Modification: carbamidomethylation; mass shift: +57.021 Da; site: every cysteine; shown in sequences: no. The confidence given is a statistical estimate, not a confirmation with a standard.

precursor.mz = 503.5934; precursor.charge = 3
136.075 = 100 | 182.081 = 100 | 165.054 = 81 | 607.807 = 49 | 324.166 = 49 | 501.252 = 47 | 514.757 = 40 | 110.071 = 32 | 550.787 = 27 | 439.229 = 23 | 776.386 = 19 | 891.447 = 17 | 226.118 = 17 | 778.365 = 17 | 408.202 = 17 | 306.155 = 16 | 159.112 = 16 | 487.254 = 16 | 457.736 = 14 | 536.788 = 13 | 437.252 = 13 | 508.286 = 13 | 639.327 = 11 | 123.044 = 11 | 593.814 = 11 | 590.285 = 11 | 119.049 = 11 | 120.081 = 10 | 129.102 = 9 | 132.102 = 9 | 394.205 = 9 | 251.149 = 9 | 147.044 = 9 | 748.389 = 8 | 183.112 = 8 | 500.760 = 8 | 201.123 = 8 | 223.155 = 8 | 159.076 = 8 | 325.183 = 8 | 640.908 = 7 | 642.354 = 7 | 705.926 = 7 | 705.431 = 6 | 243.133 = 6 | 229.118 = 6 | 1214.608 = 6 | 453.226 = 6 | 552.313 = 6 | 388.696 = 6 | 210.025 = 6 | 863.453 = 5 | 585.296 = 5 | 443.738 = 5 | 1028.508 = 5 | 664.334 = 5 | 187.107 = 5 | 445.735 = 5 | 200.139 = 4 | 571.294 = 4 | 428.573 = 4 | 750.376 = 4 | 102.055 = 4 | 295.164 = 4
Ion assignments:
- y1 +Y, 182.081
- y2 +I, 295.164
- b2 +SV, 187.107
- b3 +H, 324.166
- b4 +I, 437.252
- b5 +A, 508.286
- b6 +M, 639.327
- b7 +H, 776.386
- b7++, 388.696
- b9++ +PQ, 501.252
- b10++ +V, 550.787
- b11 +N, 1214.608
- b11++, 607.807
- b3-H2O, 306.155
- a2, 159.112
- a7, 748.389
- int. HI-CO, 223.155
- int. PQ, 226.118
- int. HI, 251.149
- int. PQV, 325.183
- int. PQVN, 439.229
- int. HIAM, 453.226
- int. PQVNI, 552.313
- Imm-H, 110.071
- Imm-Y, 136.075
Rank 1: SVHIAMHPQVNIY (prob. 0.99)
Elemental formula: C68H105N19O18S
Monoisotopic mass: 1507.7606 Da
Precursor error: -1.5 ppm
Intensity explained: 58%
Backbone bonds with an ion: 10 of 12
Protein match: Fascin (FSCN1, Q16658)
Stretches of unproven order: S1-V2, P8-Q9

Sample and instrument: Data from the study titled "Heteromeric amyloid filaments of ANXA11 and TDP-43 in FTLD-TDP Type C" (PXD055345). Derived from Homo sapiens. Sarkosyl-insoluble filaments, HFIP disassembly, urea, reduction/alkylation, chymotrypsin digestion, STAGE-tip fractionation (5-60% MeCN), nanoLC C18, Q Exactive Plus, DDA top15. Protease for the digest: chymotrypsin. Run on Q Exactive Plus, fragmented with HCD.